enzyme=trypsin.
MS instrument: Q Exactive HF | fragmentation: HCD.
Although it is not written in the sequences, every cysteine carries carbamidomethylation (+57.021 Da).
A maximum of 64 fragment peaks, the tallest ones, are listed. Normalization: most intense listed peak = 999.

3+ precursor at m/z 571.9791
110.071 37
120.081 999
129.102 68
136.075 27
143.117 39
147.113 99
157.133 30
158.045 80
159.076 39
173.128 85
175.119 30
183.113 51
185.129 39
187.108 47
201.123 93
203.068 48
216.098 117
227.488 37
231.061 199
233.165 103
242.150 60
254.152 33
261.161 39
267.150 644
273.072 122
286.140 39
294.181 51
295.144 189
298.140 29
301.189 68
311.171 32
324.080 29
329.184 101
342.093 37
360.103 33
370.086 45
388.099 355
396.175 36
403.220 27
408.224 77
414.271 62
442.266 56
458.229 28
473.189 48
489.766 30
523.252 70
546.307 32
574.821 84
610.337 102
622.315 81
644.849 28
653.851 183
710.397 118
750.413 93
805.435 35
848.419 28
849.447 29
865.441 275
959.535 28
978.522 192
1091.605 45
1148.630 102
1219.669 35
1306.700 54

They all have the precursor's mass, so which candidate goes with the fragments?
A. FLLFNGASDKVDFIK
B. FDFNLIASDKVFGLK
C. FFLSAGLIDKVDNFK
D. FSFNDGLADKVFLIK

FFLSAGLIDKVDNFK, listed as C. Matched b and y ions: 2 for A, 1 for B, 19 for C and 1 for D.

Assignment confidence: 99%
Labelled peaks:
y1: 147.113
y2: 294.181
y4: 523.252
y5: 622.315
y6: 750.413
y7: 865.441
y8: 978.522
y8++: 489.766
y9: 1091.605
y9++: 546.307
y10: 1148.630
y10++: 574.821
y11: 1219.669
y11++: 610.337
y13++: 710.397
b2: 295.144
b3: 408.224
b12: 1306.700
b12++: 653.851
y1-H2O: 129.102
y7-NH3: 848.419
b12-H2O++: 644.849
a2: 267.150
int SA: 159.076
int LS-CO: 173.128
int LS-H2O: 183.113
int LS: 201.123
int SAG: 216.098
int FL-CO: 233.165
int AGL: 242.150
int FL: 261.161
int LSAG: 329.184
F immonium: 120.081